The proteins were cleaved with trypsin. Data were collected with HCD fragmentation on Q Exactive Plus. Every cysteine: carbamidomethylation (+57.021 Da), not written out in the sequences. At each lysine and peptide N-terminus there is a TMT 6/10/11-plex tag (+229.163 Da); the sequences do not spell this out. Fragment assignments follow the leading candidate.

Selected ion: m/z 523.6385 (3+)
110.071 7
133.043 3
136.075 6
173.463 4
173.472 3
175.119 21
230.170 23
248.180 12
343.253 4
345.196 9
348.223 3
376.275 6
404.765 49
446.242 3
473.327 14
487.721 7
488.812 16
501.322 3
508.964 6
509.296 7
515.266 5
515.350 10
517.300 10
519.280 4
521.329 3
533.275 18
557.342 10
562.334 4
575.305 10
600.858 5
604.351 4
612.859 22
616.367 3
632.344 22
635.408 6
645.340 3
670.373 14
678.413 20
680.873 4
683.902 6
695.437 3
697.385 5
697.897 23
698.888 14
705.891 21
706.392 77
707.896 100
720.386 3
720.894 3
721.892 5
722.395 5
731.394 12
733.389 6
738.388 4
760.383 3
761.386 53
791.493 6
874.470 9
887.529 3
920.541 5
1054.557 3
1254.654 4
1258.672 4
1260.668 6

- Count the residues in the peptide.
  Residues: 9.

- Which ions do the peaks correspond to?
  136.075: Imm-Y, 175.119: y1, 230.170: cleaved tag, 345.196: b1, 348.223: y3++, 404.765: y4++, 446.242: b2, 515.266: b3-H2O, 515.350: y2-NH3, 533.275: b3, 562.334: y7++, 604.351: y8-NH3++, 612.859: y8++, 632.344: b4, 678.413: y3-NH3, 695.437: y3, 697.897: b8++, 733.389: a5, 761.386: b5, 791.493: y4-NH3, 874.470: b6, 920.541: y5-NH3

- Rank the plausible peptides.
  1) DTSVEIYKR, 99%